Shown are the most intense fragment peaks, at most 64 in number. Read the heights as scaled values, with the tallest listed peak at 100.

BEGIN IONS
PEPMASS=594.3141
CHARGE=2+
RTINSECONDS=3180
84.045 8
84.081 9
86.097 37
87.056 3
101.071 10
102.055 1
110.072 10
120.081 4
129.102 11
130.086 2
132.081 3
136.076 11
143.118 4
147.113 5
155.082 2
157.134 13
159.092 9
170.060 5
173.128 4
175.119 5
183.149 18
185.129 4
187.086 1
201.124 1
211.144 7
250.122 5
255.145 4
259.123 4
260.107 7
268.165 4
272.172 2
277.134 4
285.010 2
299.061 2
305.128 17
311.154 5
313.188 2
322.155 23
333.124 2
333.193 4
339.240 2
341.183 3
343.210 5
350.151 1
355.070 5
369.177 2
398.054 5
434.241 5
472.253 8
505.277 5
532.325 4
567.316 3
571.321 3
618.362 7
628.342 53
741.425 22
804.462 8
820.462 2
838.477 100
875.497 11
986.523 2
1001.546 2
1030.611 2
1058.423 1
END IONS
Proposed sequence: WYPLGVEAPR
Est. probability: 99%
Modifications: none | Monoisotopic mass: 1186.6135 Da | Explained intensity: 61% | Bonds covered: 9 of 9 | From protein: Uncharacterized protein (G4VJC1) | Residues: 34-43 | Taxon: Schistosoma mansoni
Peak labels: 84.05 immonium E-H2O, 86.10 immonium L/I, 102.06 immonium E, 136.08 immonium Y, 159.09 immonium W, 175.12 y1, 183.15 internal PL-CO, 211.14 internal PL, 255.15 y2-NH3, 268.17 internal PLG, 272.17 y2, 322.16 a2, 343.21 y3, 350.15 b2, 472.25 y4, 567.32 internal PLGVEA, 571.32 y5, 628.34 y6, 741.43 y7, 820.46 y8-H2O, 838.48 y8, 1001.55 y9
Probably co-isolated: ALQASVLATWK (2+, m/z 594.34): 147.11 y1, 185.13 b2, 313.19 b3, 333.19 y2, 434.24 y3, 505.28 y4, 618.36 y5, 804.46 y7, 875.50 y8

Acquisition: Organism: Schistosoma mansoni. Conditions of this sample: material: esophageal fragment; time: adult, 45 days after mouse infection. The sample was digested using trypsin.